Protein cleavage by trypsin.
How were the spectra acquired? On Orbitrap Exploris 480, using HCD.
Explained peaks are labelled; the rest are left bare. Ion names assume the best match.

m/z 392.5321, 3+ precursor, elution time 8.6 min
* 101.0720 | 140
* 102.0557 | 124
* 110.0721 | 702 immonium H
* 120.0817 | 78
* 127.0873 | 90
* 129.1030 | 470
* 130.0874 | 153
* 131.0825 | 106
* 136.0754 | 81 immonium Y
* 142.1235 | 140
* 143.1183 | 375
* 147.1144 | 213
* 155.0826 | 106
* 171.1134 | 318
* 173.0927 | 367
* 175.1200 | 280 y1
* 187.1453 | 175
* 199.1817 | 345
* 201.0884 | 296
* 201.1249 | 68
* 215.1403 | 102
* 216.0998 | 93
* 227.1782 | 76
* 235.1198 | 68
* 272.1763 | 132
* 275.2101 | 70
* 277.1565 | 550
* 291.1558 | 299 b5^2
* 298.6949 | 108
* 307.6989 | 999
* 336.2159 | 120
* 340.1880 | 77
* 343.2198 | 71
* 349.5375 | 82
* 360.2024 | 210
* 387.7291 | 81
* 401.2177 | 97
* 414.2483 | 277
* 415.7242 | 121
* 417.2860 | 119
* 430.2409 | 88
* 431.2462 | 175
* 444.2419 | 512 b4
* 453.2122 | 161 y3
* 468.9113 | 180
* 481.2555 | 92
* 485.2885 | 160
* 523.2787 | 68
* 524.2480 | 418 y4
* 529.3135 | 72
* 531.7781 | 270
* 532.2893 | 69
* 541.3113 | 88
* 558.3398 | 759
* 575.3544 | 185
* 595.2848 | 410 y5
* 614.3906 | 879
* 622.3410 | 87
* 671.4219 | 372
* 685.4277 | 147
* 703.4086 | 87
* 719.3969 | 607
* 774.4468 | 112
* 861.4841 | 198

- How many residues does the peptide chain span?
  Its length is 10 residues.

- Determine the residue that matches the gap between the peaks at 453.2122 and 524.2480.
  The interval measures 71.0358 and matches alanine (A), residue mass 71.0371.

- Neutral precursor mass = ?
  1174.574 Da, calculated as (m/z − 1.00728) × 3.

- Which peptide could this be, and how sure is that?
    RMVGHAAYDR (99%)
Probably mixed in: AEISAQSAAAKK, charge 3, m/z 392.22; its peaks: y1 (147.1144), b2 (201.0884), y2 (275.2101), y4 (417.2860), y6 (575.3544), y8 (774.4468), y9 (861.4841)